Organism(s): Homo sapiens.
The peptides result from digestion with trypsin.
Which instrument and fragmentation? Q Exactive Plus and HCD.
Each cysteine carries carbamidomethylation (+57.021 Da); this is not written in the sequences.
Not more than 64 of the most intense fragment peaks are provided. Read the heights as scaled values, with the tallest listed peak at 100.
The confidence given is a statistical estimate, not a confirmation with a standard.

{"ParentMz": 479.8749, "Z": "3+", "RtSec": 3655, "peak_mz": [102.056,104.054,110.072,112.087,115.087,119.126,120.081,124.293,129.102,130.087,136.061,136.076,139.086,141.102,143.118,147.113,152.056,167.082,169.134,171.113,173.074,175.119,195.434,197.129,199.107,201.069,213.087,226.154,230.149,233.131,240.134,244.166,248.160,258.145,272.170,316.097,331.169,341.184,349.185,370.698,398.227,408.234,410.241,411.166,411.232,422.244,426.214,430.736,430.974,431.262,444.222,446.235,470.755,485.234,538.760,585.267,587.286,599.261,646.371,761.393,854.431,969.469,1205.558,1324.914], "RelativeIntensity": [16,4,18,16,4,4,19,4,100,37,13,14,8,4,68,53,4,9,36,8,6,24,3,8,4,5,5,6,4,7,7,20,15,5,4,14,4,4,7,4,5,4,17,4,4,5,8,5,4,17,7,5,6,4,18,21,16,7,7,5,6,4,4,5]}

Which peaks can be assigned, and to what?
y1 +K at 147.113 | y2 +T at 248.160 | y3 +Y at 411.232 | y6++ +SNK at 370.698 | y7 +N at 854.431 | y8 +D at 969.469 | y8++ at 485.234 | b2 +AV at 171.113 | y1-H2O at 129.102 | y1-NH3 at 130.087 | y2-H2O at 230.149 | y10-H3PO4++ at 585.267 | b3-H3PO4 at 240.134 | a2 at 143.118 | int NSNK at 444.222 | immonium M at 104.054 | immonium Y at 136.076

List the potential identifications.
AVS[+79.9663]MDNSNKYTK
P(correct): 99%

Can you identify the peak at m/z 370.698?
Identity of m/z 370.698: y6++ - the last 6 residues (SNKYTK), charge 2+.

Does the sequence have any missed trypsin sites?
Missed cleavages: 1; C-terminal to K9.

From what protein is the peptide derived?
Forkhead box protein O3 (FOXO3, O43524), residues 251 to 262.

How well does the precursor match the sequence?
Theoretical m/z = 479.8742, thus error = +1.5 ppm.